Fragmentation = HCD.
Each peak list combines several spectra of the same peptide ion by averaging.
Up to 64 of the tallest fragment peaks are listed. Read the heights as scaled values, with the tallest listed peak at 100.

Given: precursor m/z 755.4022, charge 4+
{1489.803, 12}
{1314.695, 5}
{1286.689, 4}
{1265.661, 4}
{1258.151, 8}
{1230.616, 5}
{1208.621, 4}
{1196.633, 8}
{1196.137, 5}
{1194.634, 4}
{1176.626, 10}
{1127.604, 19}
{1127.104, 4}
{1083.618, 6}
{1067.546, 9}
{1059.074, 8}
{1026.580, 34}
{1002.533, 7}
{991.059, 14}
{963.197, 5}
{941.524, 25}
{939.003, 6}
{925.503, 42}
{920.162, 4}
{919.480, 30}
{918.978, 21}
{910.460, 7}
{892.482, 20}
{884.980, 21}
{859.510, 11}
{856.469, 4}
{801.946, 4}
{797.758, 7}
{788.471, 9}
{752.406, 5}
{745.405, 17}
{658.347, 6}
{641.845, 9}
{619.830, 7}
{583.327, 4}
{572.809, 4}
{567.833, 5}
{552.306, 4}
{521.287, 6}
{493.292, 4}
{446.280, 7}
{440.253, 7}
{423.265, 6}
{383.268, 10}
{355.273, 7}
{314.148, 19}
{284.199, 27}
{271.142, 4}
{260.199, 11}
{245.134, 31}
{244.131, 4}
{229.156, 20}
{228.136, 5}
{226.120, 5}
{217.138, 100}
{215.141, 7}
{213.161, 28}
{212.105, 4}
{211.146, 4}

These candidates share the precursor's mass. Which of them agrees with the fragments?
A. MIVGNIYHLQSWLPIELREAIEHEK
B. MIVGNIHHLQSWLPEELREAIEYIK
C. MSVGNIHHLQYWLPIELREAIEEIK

It's B: MIVGNIHHLQSWLPEELREAIEYIK. Count of matched b and y ions: 7 for A, 16 for B and 4 for C.

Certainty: 0.99
Peak assignments:
a2+: 217.138
y23+++: 925.503
b2+: 245.134
int. IV: 213.161
y22+++: 892.482
y18++: 1127.604
y12++: 745.405
y12+: 1489.803
y2+: 260.199
y17++: 1059.074
y19++ 13C: 1196.633
y19+++: 797.758
y16++: 1002.533
y3+: 423.265
y24+++: 963.197
int. NI: 228.136
y19++: 1196.137
y9++: 567.833
int. VGN: 271.142
y13++: 801.946
int. LP: 211.146
y4+: 552.306